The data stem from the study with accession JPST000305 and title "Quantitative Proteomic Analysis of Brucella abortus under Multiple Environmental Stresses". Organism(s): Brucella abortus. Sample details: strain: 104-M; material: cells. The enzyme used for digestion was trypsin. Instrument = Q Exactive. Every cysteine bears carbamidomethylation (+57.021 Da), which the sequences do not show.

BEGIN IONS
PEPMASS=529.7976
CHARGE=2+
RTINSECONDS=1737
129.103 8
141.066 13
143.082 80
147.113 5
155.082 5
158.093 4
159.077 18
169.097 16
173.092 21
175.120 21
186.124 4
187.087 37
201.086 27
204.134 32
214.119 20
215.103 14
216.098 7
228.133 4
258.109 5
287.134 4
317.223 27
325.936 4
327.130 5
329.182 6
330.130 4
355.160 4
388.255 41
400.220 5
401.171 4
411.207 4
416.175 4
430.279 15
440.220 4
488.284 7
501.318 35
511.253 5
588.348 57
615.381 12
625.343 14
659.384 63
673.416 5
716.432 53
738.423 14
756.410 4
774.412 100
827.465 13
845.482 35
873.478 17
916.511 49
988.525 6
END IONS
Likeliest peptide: AAAETNIALGK
Estimated confidence: near certain, 99%
PTMs: none
Elemental formula: C45H79N13O16
Calculated monoisotopic mass: 1057.5768 Da
Mass error: +3.7 ppm
Matched intensity: 41%
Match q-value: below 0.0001
Organism: Brucella abortus
Precursor neutral mass: 1057.581 Da
Peak annotations: 143.08 = b2+, 716.43 = y7+, 916.51 = y9+, 388.26 = y4+, 845.48 = y8+, 204.13 = y2+, 317.22 = y3+, 214.12 = b3+, 827.47 = y8-H2O+, 615.38 = y6+, 129.10 = y1-H2O+, 329.18 = TNI internal, 147.11 = y1+, 400.22 = TNIA internal, 186.12 = a3+, 416.18 = AETN internal